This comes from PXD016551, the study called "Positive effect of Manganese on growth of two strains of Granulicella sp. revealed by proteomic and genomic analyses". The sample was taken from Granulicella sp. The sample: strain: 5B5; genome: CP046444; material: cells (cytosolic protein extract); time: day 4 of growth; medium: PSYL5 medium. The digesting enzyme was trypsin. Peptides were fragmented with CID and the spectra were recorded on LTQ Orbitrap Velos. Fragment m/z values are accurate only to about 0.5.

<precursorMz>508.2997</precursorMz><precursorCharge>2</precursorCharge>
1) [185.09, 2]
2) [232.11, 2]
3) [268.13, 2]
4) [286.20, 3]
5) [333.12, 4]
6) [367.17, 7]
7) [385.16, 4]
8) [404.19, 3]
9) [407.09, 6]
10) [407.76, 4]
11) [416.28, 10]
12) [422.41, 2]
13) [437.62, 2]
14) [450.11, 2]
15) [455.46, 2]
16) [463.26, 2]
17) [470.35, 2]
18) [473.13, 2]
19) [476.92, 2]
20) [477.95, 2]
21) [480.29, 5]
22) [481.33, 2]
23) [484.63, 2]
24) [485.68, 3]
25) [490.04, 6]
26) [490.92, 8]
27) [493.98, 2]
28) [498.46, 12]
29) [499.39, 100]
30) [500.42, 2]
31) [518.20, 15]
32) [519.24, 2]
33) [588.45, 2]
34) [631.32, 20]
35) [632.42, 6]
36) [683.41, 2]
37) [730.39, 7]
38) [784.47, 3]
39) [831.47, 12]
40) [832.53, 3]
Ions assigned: y2 +GR at 232.11; y3 +T at 333.12; y4 +A at 404.19; y5 +N at 518.20; y6 +I at 631.32; y7 +V at 730.39; y8 +T at 831.47; y8^2 at 416.28; b2 +LA at 185.09; b3 +T at 286.20; b4 +V at 385.16; b5 +I at 498.46; b7 +NA at 683.41; b8 +T at 784.47; b4-18 at 367.17; b5-18 at 480.29; prec-18^2 at 499.39; b5-18+i at 481.33; y5+i at 519.24; y6+i at 632.42; y8+i at 832.53
Leading candidate: LATVINATGR 99%
Error: +2.6 ppm; Matched intensity: 81%; Bonds covered: 7 of 9; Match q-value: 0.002; Measured neutral mass: 1014.585 Da